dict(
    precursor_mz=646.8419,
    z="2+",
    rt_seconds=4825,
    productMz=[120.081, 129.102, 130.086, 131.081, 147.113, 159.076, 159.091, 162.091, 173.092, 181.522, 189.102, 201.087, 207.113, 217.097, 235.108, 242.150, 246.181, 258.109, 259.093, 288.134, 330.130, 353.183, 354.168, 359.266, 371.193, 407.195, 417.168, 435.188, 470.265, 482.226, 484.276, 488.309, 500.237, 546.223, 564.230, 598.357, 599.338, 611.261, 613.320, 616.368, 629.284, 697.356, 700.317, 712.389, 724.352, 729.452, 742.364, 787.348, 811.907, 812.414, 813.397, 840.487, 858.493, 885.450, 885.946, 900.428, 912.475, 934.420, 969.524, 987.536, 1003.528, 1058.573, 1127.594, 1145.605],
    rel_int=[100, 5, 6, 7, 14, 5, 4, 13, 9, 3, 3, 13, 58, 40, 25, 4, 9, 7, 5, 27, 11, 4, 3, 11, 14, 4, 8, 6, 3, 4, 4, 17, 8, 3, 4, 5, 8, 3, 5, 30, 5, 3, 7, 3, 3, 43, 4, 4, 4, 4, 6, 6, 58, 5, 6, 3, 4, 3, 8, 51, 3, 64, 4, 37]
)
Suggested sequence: FSAEEIQELVK
Estimated probability: 0.99
Not ruled out: nothing close
Molecular formula: C58H93N13O20
Precursor mass error: +2.5 ppm
Matched intensity: 87%
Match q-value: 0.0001
Source protein: Thioredoxin domain-containing protein (KIW84_056158, A0A9D4WYK3)
Protein's organism: Pisum sativum
Precursor neutral mass: 1291.669 Da
Peaks accounted for: 120.08 F immonium; 129.10 y(1)-H2O; 130.09 y(1)-NH3; 131.08 int. SA-CO; 147.11 y(1); 159.08 int. SA; 173.09 int. AE-CO; 201.09 int. AE; 207.11 a(2); 217.10 b(2)-H2O; 235.11 b(2); 242.15 int. IQ; 246.18 y(2); 258.11 int. QE; 259.09 int. EE; 288.13 b(3)-H2O; 330.13 int. AEE; 353.18 int. EIQ-H2O; 359.27 y(3); 371.19 int. EIQ; 407.20 a(4); 435.19 b(4); 470.27 int. QELV; 484.28 int. IQEL; 488.31 y(4); 500.24 int. EEIQ; 546.22 b(5)-H2O; 564.23 b(5); 598.36 y(5)-H2O; 599.34 y(5)-NH3; 616.37 y(5); 729.45 y(6); 840.49 y(7)-H2O; 858.49 y(7); 934.42 b(8); 969.52 y(8)-H2O; 987.54 y(8); 1058.57 y(9); 1127.59 y(10)-H2O; 1145.61 y(10)

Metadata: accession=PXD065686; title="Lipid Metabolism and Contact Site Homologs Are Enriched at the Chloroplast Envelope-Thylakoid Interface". Material from Lathyrus oleraceus was analysed. The enzyme used for digestion was trypsin. The experiment used Orbitrap Eclipse as its mass spectrometer.